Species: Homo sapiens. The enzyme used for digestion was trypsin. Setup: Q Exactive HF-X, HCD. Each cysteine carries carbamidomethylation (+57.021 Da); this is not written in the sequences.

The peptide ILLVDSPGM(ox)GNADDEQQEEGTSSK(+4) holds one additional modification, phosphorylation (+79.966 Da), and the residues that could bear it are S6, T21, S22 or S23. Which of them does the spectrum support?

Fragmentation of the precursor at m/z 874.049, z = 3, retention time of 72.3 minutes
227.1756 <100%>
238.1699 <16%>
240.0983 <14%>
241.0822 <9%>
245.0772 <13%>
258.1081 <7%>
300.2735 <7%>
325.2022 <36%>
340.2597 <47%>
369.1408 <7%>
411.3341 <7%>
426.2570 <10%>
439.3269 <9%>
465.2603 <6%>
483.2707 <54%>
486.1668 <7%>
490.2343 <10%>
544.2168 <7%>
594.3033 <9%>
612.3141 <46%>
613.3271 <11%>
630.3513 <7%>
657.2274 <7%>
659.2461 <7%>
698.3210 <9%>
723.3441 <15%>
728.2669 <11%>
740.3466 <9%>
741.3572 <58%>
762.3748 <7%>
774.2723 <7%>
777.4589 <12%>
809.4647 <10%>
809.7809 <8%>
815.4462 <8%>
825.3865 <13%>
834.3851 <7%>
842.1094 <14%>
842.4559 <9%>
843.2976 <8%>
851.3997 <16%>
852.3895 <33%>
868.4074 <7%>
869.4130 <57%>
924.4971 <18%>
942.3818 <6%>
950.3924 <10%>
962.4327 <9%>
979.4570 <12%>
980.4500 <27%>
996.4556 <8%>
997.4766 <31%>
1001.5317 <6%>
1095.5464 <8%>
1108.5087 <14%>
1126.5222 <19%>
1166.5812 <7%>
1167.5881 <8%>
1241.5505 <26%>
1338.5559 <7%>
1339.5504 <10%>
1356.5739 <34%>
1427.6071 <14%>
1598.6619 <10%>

Fits S6, not T21: y5 at 483.2707, y7 at 741.3572 and y8 at 869.4130. A modification at S6 accounts for y5 at 483.2707, y7 at 741.3572 and y8 at 869.4130, whereas one at S22 does not. Ion(s) y5 at 483.2707, y7 at 741.3572 and y8 at 869.4130: match for S6, no match for S23. Position of the modification: S6. Written out: ILLVDS(ph)PGM(ox)GNADDEQQEEGTSSK(+4).

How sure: 0.99
Peak labels: 227.1756 b2, 238.1699 y2, 240.0983 EQ-H2O internal, 245.0772 DE internal, 258.1081 EQ internal, 325.2022 y3, 340.2597 b3, 411.3341 a4, 439.3269 b4, 465.2603 y5-H2O, 483.2707 y5, 490.2343 y9-H2O(2+), 544.2168 PGM(ox)GNA internal, 594.3033 y6-H2O, 612.3141 y6, 723.3441 y7-H2O, 741.3572 y7, 777.4589 b8-H3PO4, 851.3997 y8-H2O, 852.3895 y8-NH3, 869.4130 y8, 924.4971 b9-H3PO4, 950.3924 y18(2+), 979.4570 y9-H2O, 980.4500 y9-NH3, 997.4766 y9, 1095.5464 b11-H3PO4, 1108.5087 y10-H2O, 1126.5222 y10, 1166.5812 b12-H3PO4, 1167.5881 b12-H3PO4+i, 1241.5505 y11, 1338.5559 y12-H2O, 1339.5504 y12-NH3, 1356.5739 y12, 1427.6071 y13, 1598.6619 y15